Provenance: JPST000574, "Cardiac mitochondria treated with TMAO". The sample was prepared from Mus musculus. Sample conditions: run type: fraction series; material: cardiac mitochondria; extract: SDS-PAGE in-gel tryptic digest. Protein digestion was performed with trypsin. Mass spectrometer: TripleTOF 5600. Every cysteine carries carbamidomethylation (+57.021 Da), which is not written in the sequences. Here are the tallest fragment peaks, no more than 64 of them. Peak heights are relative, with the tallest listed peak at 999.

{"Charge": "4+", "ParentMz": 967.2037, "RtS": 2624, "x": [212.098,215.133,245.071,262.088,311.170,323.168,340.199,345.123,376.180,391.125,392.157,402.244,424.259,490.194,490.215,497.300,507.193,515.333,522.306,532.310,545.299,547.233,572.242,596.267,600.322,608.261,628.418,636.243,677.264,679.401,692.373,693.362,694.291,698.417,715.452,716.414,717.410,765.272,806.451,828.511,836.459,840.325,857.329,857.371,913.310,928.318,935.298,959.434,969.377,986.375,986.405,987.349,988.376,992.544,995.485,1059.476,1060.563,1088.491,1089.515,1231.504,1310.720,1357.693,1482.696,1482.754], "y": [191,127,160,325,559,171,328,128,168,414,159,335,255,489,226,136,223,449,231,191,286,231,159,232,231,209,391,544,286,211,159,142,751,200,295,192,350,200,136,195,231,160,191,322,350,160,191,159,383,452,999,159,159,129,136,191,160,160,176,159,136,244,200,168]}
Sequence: M[+15.9949]NEVGFYEPFM[+15.9949]DEPNVIPNKPYTEEELVEFVK
Probability correct: 0.90
Modified residues: oxidation on M1 and oxidation on M11; Monoisotopic mass: 3864.7790 Da; Explained intensity: 47%; Bonds covered: 11 of 31; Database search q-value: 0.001; Protein: Calsequestrin-2 (Casq2, O09161); Residues: 211-242; Species: Mus musculus; Measured neutral mass: 3864.786 Da; Order not shown by the fragments: M1-N2, P9-K20, Y22-E24, E25-V28, E29-K32
Fragment matches:
m/z 245.071: b2-NH3
m/z 262.088: b2
m/z 311.170: internal PNV
m/z 340.199: internal PNK
m/z 391.125: b3
m/z 424.259: internal PNVI
m/z 490.194: b4
m/z 507.193: internal PFM[+15.9949]D
m/z 522.306: y4
m/z 547.233: b5
m/z 600.322: internal PNKPY
m/z 636.243: internal PFM[+15.9949]DE
m/z 677.264: b6-NH3
m/z 693.362: y11++
m/z 694.291: b6
m/z 716.414: y6-H2O
m/z 717.410: y6-NH3
m/z 840.325: b7-NH3
m/z 857.329: b7
m/z 969.377: b8-NH3
m/z 986.405: b8
m/z 992.544: y8
m/z 1482.754: y12